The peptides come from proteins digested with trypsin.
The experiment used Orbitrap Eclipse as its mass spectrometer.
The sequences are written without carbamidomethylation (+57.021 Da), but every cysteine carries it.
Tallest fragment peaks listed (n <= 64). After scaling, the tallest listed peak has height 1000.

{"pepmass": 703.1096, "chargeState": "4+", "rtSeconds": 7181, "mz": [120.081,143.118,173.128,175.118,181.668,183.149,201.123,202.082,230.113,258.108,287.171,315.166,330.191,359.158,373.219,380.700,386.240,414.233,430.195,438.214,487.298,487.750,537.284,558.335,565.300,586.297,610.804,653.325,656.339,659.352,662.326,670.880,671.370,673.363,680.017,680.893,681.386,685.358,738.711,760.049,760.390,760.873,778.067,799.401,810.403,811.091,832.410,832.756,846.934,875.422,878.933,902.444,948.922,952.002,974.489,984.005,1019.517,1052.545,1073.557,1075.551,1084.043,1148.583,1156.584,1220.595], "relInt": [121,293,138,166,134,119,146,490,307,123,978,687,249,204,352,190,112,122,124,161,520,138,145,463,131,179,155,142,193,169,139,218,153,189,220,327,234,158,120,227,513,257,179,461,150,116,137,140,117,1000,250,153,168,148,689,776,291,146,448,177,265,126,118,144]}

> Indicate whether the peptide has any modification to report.
Yes, the peptide is modified: oxidation on M17.

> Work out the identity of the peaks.
y1 at 175.118, y3 at 373.219, y5 at 558.335, y6 at 673.363, y7 at 760.390, y7++ at 380.700, y8 at 875.422, y8++ at 438.214, y9 at 974.489, y9++ at 487.750, y10 at 1073.557, y10++ at 537.284, y11 at 1220.595, y11++ at 610.804, y14++ at 760.873, y15++ at 810.403, y16++ at 878.933, y16+++ at 586.297, y18++ at 984.005, y18+++ at 656.339, y19++ at 1019.517, y19+++ at 680.017, y20++ at 1084.043, y22+++ at 799.401, b3 at 202.082, b4 at 315.166, b5 at 414.233, y16-CH4SO++ at 846.934, y18-CH4SO++ at 952.002, a4 at 287.171, a5 at 386.240, internal VT-CO at 173.128, internal VT at 201.123, internal TQ at 230.113, internal QE at 258.108, internal TQE at 359.158, internal TQEA at 430.195

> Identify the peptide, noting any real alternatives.
SGGIVTQEAPIHVSNVM(ox)VVDSDGKPTR
Confidence: 0.99

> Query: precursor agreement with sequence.
Calculation gives m/z 703.1092, hence an error of +0.6 ppm.